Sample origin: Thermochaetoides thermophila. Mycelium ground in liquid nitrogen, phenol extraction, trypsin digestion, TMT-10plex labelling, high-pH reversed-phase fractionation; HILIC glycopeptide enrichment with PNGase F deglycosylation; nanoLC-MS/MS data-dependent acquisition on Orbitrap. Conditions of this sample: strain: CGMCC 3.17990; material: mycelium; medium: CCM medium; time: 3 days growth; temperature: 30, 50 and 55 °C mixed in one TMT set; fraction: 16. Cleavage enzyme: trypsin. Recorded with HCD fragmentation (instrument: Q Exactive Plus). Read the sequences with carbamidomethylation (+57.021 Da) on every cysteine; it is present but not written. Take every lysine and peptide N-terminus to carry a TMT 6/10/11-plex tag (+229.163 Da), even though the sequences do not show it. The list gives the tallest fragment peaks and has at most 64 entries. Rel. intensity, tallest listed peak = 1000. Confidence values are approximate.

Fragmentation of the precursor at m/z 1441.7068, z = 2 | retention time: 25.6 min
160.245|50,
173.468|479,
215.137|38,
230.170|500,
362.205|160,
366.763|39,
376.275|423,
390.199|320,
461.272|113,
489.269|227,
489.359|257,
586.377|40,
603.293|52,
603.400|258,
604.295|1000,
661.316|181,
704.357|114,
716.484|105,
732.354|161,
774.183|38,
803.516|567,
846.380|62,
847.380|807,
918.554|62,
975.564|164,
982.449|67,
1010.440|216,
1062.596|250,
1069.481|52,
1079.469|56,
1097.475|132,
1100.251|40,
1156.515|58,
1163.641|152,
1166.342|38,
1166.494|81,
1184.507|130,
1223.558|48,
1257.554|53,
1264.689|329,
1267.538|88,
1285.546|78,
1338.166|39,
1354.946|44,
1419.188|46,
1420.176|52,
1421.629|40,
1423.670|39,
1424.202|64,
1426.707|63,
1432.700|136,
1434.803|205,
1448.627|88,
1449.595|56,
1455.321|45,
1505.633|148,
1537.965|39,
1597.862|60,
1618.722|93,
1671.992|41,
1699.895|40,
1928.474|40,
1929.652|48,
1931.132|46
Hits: {"CVDGADYSSTYGITTSGDSLNLK": 0.99}
PTMs: only the fixed ones
Precursor mass error: -2.3 ppm
Intensity explained: 83%
Bond coverage: 21 of 22
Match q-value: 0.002
Protein match: Glucanase (CTHT_0031000, G0S477)
Protein's organism: Chaetomium thermophilum
Precursor neutral mass: 2881.399 Da
Fragment matches:
160.245|50 unassigned,
173.468|479 unassigned,
215.137|38 internal IT,
230.170|500 intact tag,
362.205|160 a1,
366.763|39 unassigned,
376.275|423 y1,
390.199|320 b1,
461.272|113 a2,
489.269|227 b2,
489.359|257 y2,
586.377|40 y3-NH3,
603.293|52 unassigned,
603.400|258 y3,
604.295|1000 b3,
661.316|181 b4,
704.357|114 a5,
716.484|105 y4,
732.354|161 b5,
774.183|38 unassigned,
803.516|567 y5,
846.380|62 unassigned,
847.380|807 b6,
918.554|62 unassigned,
975.564|164 y7,
982.449|67 a7,
1010.440|216 b7,
1062.596|250 y8,
1069.481|52 a8,
1079.469|56 b8-H2O,
1097.475|132 b8,
1100.251|40 unassigned,
1156.515|58 a9,
1163.641|152 y9,
1166.342|38 unassigned,
1166.494|81 b9-H2O,
1184.507|130 b9,
1223.558|48 unassigned,
1257.554|53 a10,
1264.689|329 y10,
1267.538|88 b10-H2O,
1285.546|78 b10,
1338.166|39 unassigned,
1354.946|44 unassigned,
1419.188|46 unassigned,
1420.176|52 unassigned,
1421.629|40 unassigned,
1423.670|39 unassigned,
1424.202|64 unassigned,
1426.707|63 unassigned,
1432.700|136 p-H2O++,
1434.803|205 y12,
1448.627|88 b11,
1449.595|56 unassigned,
1455.321|45 unassigned,
1505.633|148 b12,
1537.965|39 unassigned,
1597.862|60 y13,
1618.722|93 b13,
1671.992|41 unassigned,
1699.895|40 unassigned,
1928.474|40 unassigned,
1929.652|48 unassigned,
1931.132|46 unassigned